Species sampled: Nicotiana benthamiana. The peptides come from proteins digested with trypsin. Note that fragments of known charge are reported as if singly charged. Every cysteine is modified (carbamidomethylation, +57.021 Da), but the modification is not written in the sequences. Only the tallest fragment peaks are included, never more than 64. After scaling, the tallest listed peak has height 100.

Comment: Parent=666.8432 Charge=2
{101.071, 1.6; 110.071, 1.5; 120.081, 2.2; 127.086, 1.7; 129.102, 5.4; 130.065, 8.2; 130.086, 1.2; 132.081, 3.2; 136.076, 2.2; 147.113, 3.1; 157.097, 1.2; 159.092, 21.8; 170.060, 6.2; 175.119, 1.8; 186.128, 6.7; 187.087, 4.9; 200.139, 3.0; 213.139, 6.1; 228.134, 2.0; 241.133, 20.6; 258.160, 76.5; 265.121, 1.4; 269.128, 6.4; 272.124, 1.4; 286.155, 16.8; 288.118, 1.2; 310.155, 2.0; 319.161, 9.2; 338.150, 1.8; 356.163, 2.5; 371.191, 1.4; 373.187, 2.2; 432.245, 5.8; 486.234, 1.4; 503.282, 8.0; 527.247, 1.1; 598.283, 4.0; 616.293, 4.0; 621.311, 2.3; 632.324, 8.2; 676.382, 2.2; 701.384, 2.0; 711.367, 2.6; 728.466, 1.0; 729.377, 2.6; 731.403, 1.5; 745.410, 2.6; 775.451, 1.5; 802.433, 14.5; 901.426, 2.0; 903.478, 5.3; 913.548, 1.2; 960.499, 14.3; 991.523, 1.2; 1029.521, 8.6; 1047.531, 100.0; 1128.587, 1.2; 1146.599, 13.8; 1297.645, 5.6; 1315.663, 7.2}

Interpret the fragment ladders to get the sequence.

Given a precursor m/z of 666.8432 and a charge of 2+, the neutral mass equals 1331.672 Da.

Take water plus a proton (19.018) as the start and read the y series from the C-terminus:
y1 147.113: +128.095 = K
y3 319.161: +172.048 = a gap that may be D + G (this step gives no order)
y4 432.245: +113.084 = L/I
y5 503.282: +71.037 = A
y6 632.324: +129.042 = E
y7 745.410: +113.086 = L/I
y8 802.433: +57.023 = G
y9 903.478: +101.045 = T
y10 960.499: +57.021 = G
y11 1047.531: +87.032 = S
y12 1146.599: +99.068 = V
Intact peptide (MH+) less the final y ion: 186.08 = W

Starting from a proton (1.007), the b series reads from the N-terminus:
b2 286.155: +285.148 = a gap that may be E + R, or V + W (this step gives no order)
b3 373.187: +87.032 = S

Sequence with mass gaps: WVSGTGLEAL[172.048 Da]K. Mass does not tell L from I, so L stands for either.

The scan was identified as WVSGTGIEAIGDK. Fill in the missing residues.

GD accounts for the 172.048 gap (calc. 172.048).
Whole peptide: calculated 1331.672 Da, measured 1331.672.

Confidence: 99%
Explained peaks: y11 1047.531, a2 258.160, W immonium 159.092, b2 286.155, y8 802.433, y10 960.499, y12 1146.599, y3 319.161, y11-H2O 1029.521, y6 632.324, y5 503.282, y4 432.245, y1-H2O 129.102, y9 903.478, y1 147.113, y7 745.410, b3 373.187, internal-GIEA 371.191, y12-H2O 1128.587, y1-NH3 130.086